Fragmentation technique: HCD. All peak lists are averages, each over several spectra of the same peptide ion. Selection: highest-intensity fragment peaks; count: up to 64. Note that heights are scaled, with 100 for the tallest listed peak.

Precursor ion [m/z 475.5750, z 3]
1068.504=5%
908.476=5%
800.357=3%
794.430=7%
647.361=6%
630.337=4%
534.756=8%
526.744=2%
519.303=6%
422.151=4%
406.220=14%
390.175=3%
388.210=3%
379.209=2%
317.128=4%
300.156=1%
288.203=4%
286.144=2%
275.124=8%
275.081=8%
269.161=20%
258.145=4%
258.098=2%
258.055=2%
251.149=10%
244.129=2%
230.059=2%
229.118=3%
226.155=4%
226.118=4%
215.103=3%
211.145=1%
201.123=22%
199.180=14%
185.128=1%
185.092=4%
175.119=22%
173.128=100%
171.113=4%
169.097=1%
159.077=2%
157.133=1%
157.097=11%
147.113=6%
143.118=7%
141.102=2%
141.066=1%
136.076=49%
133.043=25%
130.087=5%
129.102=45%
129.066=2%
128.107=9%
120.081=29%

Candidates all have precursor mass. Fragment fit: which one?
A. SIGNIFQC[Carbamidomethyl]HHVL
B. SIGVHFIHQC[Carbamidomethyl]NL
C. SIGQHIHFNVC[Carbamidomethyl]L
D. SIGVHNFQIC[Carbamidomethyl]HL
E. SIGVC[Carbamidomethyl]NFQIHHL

Chosen: E (SIGVC[Carbamidomethyl]NFQIHHL). Matched b and y ions: 2 for A, 4 for B, 2 for C, 6 for D and 10 for E.

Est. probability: 99%
Annotated peaks: 269.161: y2; 406.220: y3; 519.303: y4; 647.361: y5; 794.430: y6; 908.476: y7; 1068.504: y8; 534.756: y8^2; 201.123: b2; 258.145: b3; 251.149: y2-H2O; 388.210: y3-H2O; 630.337: y5-NH3; 173.128: a2; 129.102: internal GV-CO; 143.118: internal IG-CO; 157.097: internal GV; 171.113: internal IG; 275.081: internal C[Carbamidomethyl]N; 275.124: internal HH; 317.128: internal GVC[Carbamidomethyl]; 379.209: internal QIH; 390.175: internal NFQ; 422.151: internal C[Carbamidomethyl]NF; 120.081: Imm-F; 133.043: Imm-C(cam)